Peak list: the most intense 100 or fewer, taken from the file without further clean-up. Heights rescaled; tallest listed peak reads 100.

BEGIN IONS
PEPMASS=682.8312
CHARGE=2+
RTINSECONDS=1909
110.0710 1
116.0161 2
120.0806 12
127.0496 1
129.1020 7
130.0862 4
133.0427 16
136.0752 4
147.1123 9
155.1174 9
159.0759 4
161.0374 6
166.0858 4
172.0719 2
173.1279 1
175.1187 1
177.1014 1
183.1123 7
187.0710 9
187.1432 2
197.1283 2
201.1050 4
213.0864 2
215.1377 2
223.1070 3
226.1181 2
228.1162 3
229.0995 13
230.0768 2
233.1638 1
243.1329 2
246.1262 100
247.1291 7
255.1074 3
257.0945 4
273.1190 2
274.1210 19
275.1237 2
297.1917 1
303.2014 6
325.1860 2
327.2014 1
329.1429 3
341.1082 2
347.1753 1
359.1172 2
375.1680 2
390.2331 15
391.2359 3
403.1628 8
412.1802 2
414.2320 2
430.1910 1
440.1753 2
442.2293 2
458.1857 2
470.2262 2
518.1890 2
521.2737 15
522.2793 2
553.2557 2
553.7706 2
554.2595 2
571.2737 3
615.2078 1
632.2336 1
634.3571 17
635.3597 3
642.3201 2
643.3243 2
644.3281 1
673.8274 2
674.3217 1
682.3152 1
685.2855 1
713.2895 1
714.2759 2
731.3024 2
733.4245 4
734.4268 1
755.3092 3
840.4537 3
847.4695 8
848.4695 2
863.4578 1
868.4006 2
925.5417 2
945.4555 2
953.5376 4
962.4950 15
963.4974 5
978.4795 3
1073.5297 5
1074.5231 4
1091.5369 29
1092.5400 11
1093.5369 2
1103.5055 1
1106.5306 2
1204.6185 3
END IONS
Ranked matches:
- C(cam)LEDNVLMSGVK, very high
Mods: carbamidomethylation on C1 | Formula: C56H97N15O20S2 | Matched intensity: 68% | Bond coverage: 10 of 11 | Observed mass: 1363.648 Da
Peak annotations: [(147.11, "y1"), (303.20, "y3"), (390.23, "y4"), (521.27, "y5"), (634.36, "y6"), (733.42, "y7"), (847.47, "y8"), (962.50, "y9"), (1091.54, "y10"), (1204.62, "y11"), (274.12, "b2"), (403.16, "b3"), (518.19, "b4"), (632.23, "b5"), (731.30, "b6"), (129.10, "y1-H2O"), (130.09, "y1-NH3"), (1073.53, "y10-H2O"), (615.21, "b5-NH3"), (713.29, "b6-H2O"), (714.28, "b6-NH3"), (133.04, "a1"), (246.13, "a2"), (375.17, "a3"), (673.83, "precursor-H2O²⁺"), (215.14, "internal LE-CO"), (230.08, "internal DN"), (243.13, "internal LE"), (327.20, "internal NVL"), (329.14, "internal DNV"), (341.11, "internal EDN-H2O"), (359.12, "internal EDN"), (442.23, "internal DNVL"), (458.19, "internal EDNV"), (247.13, "a2 isotope"), (275.12, "b2 isotope"), (391.24, "y4 isotope"), (522.28, "y5 isotope"), (635.36, "y6 isotope"), (734.43, "y7 isotope"), (848.47, "y8 isotope"), (963.50, "y9 isotope"), (1092.54, "y10 isotope"), (1093.54, "y10 2nd isotope")]

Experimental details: The sample was prepared from Homo sapiens. The study characterises the normal human urinary proteome and endogenous peptidome as a reference for biomarker discovery. Urine from six healthy individuals was separated by ultrafiltration into a protein fraction and an endogenous peptide fraction, which were each fractionated and analysed by LC-MS/MS in duplicate injections. The peptide ions were fragmented by HCD.